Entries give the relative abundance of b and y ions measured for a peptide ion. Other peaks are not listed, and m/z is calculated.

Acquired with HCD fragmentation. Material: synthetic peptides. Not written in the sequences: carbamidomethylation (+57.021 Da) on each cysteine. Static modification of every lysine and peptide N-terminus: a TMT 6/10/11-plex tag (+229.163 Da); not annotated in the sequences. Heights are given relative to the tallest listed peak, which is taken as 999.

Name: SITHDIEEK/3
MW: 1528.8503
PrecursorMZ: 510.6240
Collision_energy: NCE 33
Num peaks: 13
334.7001 150 b4^2
376.2757 230 y1
392.2136 999 b5^2
430.2863 50 b2
448.7556 150 b6^2
500.2691 80 y6^2
505.3183 200 y2
513.2769 90 b7^2
531.3340 210 b3
577.7982 40 b8^2
634.3609 350 y3
747.4450 140 y4
862.4719 130 y5

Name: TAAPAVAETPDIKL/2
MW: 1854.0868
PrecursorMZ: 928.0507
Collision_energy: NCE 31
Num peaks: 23
331.2179 200 b1
402.2550 460 b2
473.2921 999 b3
489.3598 200 y2
570.3448 20 b4
602.4438 410 y3
641.3820 160 b5
643.3819 20 y10^2
717.4708 20 y4
740.4504 160 b6
811.4875 80 b7
814.5236 270 y5
862.5034 20 b13^2
915.5712 110 y6
940.5301 90 b8
1041.5778 80 b9
1044.6139 50 y7
1115.6510 90 y8
1214.7194 20 y9
1253.6575 60 b11
1285.7565 20 y10
1382.8092 90 y11
1453.8463 20 y12

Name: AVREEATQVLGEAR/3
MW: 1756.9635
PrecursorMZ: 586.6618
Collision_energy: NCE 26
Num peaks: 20
175.1190 150 y1
246.1561 809 y2
278.6920 30 b3^2
343.2133 30 b4^2
407.7346 130 b5^2
432.2201 100 y4
443.2532 40 b6^2
493.7770 50 b7^2
545.3042 140 y5
557.8063 170 b8^2
607.3406 210 b9^2
644.3726 110 y6
663.8826 140 b10^2
692.3933 130 b11^2
729.3890 20 y13^2
756.9146 999 b12^2
772.4312 40 y7
792.4332 140 b13^2
873.4789 40 y8
944.5160 80 y9

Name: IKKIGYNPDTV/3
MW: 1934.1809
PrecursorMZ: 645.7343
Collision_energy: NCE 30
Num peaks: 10
118.0863 61 y1
219.1339 272 y2
431.2137 242 y4
529.3887 61 b3^2
585.9307 91 b4^2
614.4414 61 b5^2
695.9731 212 b6^2
752.9946 999 b7^2
859.0344 545 b9^2
909.5582 121 b10^2

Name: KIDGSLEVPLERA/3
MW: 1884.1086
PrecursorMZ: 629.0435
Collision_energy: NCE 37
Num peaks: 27
246.1561 180 y2
293.1714 50 y5^2
294.2177 170 b1^2
350.7597 70 b2^2
375.1987 40 y3
408.2732 909 b3^2
436.7839 80 b4^2
480.2999 230 b5^2
488.2827 50 y4
536.8420 240 b6^2
585.3355 360 y5
601.3633 999 b7^2
650.8975 390 b8^2
684.4039 190 y6
699.4238 30 b9^2
755.9659 20 b10^2
813.4465 70 y7
815.5391 20 b3
820.4872 30 b11^2
926.5306 30 y8
959.5926 20 b5
1013.5626 30 y9
1070.5841 220 y10
1185.6110 50 y11
1201.7192 40 b7
1298.6951 30 y12
1300.7877 30 b8

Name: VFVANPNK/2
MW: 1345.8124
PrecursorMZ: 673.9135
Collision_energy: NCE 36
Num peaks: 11
329.2386 599 b1
376.2757 360 y1
476.3070 579 b2
490.3187 20 y2
575.3754 430 b3
587.3714 999 y3
701.4144 340 y4
760.4555 450 b5
772.4515 420 y5
871.5199 190 y6
1018.5883 410 y7

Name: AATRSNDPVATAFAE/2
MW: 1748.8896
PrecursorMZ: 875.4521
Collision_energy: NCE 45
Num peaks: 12
148.0604 110 y1
219.0975 60 y2
301.2073 110 b1
372.2444 110 b2
473.2512 999 b7^2
521.7776 120 b8^2
571.3118 110 b9^2
606.8303 110 b10^2
629.3932 20 b4
657.3542 40 b11^2
830.4682 40 b6
945.4951 210 b7